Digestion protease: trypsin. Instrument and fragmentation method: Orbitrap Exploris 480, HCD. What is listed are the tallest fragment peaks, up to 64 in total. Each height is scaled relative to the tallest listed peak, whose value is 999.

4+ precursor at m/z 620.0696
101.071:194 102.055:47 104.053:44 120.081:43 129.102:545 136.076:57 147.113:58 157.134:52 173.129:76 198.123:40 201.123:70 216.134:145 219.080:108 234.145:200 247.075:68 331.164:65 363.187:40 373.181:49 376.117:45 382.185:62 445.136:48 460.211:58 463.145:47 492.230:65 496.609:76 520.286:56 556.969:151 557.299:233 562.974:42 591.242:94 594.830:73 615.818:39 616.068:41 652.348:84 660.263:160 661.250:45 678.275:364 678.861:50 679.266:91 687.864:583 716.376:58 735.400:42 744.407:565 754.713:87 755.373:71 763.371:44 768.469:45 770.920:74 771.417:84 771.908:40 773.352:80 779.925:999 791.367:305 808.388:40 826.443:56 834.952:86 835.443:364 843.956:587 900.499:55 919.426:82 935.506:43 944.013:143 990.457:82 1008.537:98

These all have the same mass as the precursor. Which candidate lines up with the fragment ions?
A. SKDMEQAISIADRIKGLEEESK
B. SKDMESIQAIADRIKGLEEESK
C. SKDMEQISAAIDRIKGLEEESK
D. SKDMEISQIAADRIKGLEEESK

B - SKDMESIQAIADRIKGLEEESK.

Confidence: secure, 99%
Fragment assignments: y14^2 = 779.925 | b15^2 = 843.956 | y12^2 = 687.864 | y13^2 = 744.407 | y1-H2O = 129.102 | b6 = 678.275 | b15-NH3^2 = 835.443 | b7 = 791.367 | y2 = 234.145 | Q immonium = 101.071 | b6-H2O = 660.263 | b2 = 216.134 | y17^2 = 944.013 | internal DM-CO = 219.080 | y18^2 = 1008.537 | b5 = 591.242 | y20^3 = 754.713 | b15-H2O^2 = 834.952 | y11^2 = 652.348 | y14-NH3^2 = 771.417 | b8 = 919.426 | b9 = 990.457 | b7-H2O = 773.352 | y13^3 = 496.609 | internal SI-CO = 173.129 | y14-H2O^2 = 770.920 | y10^2 = 594.830 | internal SI = 201.123 | internal DM = 247.075 | b3 = 331.164 | y4 = 492.230 | b8^2 = 460.211 | y19^3 = 716.376 | y1 = 147.113 | y14^3 = 520.286 | y16^2 = 900.499 | y12-H2O^2 = 678.861 | E immonium = 102.055 | internal DME = 376.117 | b6-NH3 = 661.250 | M immonium = 104.053 | a7 = 763.371 | y17-NH3^2 = 935.506 | b15^3 = 562.974 | y13-H2O^2 = 735.400 | parent-NH3^4 M+1 = 616.068 | b2-H2O = 198.123 | y3 = 363.187 | parent-NH3^4 = 615.818